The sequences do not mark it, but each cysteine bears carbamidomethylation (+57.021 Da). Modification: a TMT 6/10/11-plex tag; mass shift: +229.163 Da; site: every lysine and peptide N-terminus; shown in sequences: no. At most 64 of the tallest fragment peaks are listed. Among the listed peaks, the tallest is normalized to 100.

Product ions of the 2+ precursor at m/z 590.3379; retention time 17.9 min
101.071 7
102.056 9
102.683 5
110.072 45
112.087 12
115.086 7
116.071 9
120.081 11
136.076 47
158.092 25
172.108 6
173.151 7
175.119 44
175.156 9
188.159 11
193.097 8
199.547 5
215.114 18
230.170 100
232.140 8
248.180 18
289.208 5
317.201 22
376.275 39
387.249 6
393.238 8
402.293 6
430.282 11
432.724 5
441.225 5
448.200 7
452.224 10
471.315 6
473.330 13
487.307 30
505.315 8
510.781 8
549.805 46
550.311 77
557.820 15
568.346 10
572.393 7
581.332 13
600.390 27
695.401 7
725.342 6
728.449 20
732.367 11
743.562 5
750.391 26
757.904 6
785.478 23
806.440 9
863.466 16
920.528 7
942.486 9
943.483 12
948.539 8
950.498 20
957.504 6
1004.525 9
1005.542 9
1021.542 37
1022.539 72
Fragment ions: imm(Q) at 101.071, imm(R-NH3) at 112.087, imm(Y) at 136.076, y1-NH3 at 158.092, y1 at 175.119, y2-NH3 at 215.114, tag ion at 230.170, y2 at 232.140, a1 at 289.208, b1 at 317.201, a2 at 402.293, b2 at 430.282, y4 at 452.224, b3 at 487.307, a4 at 572.393, parent-H2O++ at 581.332, b4 at 600.390, b5 at 728.449, y7 at 750.391, b6 at 785.478, y8 at 863.466, b7 at 948.539
Potential peptides: {"SLGLQGYGR": "firm, 99%"}
PTMs: only the fixed ones
Calculated mass: 1178.6611 Da
Intensity explained: 44%
Bond coverage: 8 of 8
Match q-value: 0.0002
Measured neutral mass: 1178.661 Da
Residues the ladder does not order: none

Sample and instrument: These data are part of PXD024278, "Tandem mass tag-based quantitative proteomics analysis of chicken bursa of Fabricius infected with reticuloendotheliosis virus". The sample is from Gallus gallus. Recorded for this sample: strain: specific-pathogen-free chicken; material: bursa of Fabricius; fraction: 5. Digestion enzyme: trypsin. The fragmentation method was HCD, and the measurements were made on Q Exactive Plus.